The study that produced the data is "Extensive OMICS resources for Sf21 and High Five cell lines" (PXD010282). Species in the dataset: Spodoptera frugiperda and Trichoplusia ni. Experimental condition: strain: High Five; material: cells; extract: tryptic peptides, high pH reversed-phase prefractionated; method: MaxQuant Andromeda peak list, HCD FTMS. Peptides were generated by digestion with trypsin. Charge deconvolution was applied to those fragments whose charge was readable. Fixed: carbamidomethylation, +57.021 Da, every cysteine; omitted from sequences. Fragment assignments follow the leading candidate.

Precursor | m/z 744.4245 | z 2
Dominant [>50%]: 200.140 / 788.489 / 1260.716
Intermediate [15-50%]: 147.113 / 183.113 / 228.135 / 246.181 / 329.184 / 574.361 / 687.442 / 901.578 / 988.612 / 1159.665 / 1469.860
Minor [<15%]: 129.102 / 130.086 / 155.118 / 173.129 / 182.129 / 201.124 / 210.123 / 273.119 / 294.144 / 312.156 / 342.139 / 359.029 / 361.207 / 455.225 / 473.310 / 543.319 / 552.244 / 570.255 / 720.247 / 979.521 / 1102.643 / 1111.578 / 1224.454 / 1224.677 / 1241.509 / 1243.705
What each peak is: 129.102 (y1-H2O+), 130.086 (y1-NH3+), 147.113 (y1+), 173.129 (internal VT-CO), 183.113 (internal VT-H2O), 200.140 (a2+), 201.124 (internal VT), 210.123 (b2-H2O+), 228.135 (b2+), 246.181 (y2+), 273.119 (internal TGN), 312.156 (b3-NH3+), 329.184 (b3+), 473.310 (y4+), 543.319 (y10-NH3++), 570.255 (b6-NH3+), 574.361 (y5+), 687.442 (y6+), 788.489 (y7+), 901.578 (y8+), 988.612 (y9+), 1102.643 (y10+), 1111.578 (b11-H2O+), 1159.665 (y11+), 1224.677 (b12-H2O+), 1243.705 (y12-NH3+), 1260.716 (y12+)
Putative IDs: {"QVTGNSITITNLVK": 0.99}
Modifications: none
Formula: C64H114N18O22
Calculated mass: 1486.8355 Da
Mass error: -0.7 ppm
Bond coverage: 11 of 13
Protein match: Hemolin (LOC113502124, A0A7E5WF33)
Species: Trichoplusia ni